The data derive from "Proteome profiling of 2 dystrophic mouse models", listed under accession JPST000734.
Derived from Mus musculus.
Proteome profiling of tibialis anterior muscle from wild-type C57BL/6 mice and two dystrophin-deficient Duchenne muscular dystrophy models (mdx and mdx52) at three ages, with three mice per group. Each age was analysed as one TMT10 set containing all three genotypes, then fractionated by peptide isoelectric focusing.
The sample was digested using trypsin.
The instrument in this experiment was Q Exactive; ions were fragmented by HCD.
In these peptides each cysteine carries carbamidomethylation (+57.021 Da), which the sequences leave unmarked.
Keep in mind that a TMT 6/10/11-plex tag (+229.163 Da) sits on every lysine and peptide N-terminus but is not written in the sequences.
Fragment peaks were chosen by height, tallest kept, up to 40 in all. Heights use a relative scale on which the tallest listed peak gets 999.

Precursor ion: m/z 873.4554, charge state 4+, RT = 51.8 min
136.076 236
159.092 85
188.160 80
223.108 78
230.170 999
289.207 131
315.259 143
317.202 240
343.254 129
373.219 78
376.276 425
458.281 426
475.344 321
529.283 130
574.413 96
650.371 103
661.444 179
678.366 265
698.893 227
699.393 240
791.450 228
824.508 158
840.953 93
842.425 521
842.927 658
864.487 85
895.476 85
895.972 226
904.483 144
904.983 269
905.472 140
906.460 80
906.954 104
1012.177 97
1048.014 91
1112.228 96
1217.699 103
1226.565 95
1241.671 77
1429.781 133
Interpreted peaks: {"y1": 376.276, "y2": 475.344, "y3": 574.413, "y4": 661.444, "y5": 824.508, "y9(2+)": 698.893, "y13(2+)": 904.483, "b1": 343.254, "b2": 458.281, "b4": 678.366, "b5": 791.450, "b12(2+)": 842.425, "b13(2+)": 906.460, "b16(2+)": 1048.014, "y13-H2O(2+)": 895.476, "y13-NH3(2+)": 895.972, "a1": 315.259, "a4": 650.371, "imm Y": 136.076, "imm W": 159.092, "whole tag": 230.170, "y9(2+) iso1": 699.393, "b12(2+) iso1": 842.927, "y13(2+) iso1": 904.983, "b13(2+) iso1": 906.954}
Match: IDGYIISYREEDQPADRWTEYSVVK
Assignment confidence: 99%
Modifications: only the fixed ones | Elemental formula: C152[13C]8H242N36[15N]2O49 | Monoisotopic mass: 3489.7822 Da | Precursor mass error: +2.9 ppm | Species: Mus musculus | Observed mass: 3489.792 Da | Order not fixed by the main ion series: G3-Y4, I6-D12, P14-D16, R17-E20